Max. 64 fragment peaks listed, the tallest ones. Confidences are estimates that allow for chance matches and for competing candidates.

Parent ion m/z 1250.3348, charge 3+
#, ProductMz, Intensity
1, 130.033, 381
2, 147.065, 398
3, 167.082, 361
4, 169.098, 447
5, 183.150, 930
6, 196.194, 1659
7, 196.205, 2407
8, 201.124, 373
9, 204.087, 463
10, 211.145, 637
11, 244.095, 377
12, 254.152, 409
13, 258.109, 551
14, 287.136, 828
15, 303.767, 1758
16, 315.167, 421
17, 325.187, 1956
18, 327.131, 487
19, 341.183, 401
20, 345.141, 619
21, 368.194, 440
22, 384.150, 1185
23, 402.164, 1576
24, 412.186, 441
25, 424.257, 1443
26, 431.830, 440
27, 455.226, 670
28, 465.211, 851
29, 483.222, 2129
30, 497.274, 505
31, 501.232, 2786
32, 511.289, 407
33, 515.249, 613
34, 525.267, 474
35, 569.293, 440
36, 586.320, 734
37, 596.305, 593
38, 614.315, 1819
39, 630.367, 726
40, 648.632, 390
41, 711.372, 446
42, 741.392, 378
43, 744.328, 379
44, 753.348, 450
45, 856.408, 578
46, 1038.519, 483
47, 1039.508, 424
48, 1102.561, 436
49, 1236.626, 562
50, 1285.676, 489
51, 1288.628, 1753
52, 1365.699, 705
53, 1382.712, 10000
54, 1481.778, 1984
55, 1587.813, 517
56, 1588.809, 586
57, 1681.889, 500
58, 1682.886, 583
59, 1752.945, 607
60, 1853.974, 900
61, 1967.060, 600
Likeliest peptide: VGSAADIPINVSETDLSLLTATVVPPSGREEPC[Carbamidomethyl]LLK
Reliability: 90%
Runners-up: none
Modified residues: carbamidomethylation on C33; Calculated monoisotopic mass: 3747.9605 Da; Intensity explained: 61%; Bonds covered: 12 of 35; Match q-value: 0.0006; Species: Equus caballus; Precursor neutral mass: 3747.983 Da
Marked peaks: {"183.150": "int(IP-CO)", "201.124": "int(LS)", "211.145": "int(IP)", "258.109": "int(AAD)", "287.136": "int(GSAA)", "315.167": "b4", "325.187": "int(PIN)", "345.141": "int(SAAD)", "368.194": "b5-H2O", "424.257": "int(PINV)", "483.222": "b6-H2O", "501.232": "b6", "511.289": "int(PINVS)", "586.320": "a7", "596.305": "b7-H2O", "614.315": "b7", "630.367": "y5", "711.372": "b8", "741.392": "y13(2+)", "1236.626": "b13-NH3", "1285.676": "y11", "1365.699": "y12-NH3", "1382.712": "y12", "1481.778": "y13", "1681.889": "y15", "1682.886": "y15+i", "1752.945": "y16", "1853.974": "y17", "1967.060": "y18"}

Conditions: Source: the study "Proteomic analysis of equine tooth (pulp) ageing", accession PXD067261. Biological source: Equus caballus. Conditions of this sample: material: dental pulp of cheek tooth; extract: guanidine hydrochloride extract. The protease here was trypsin. Instrument used: Q Exactive HF.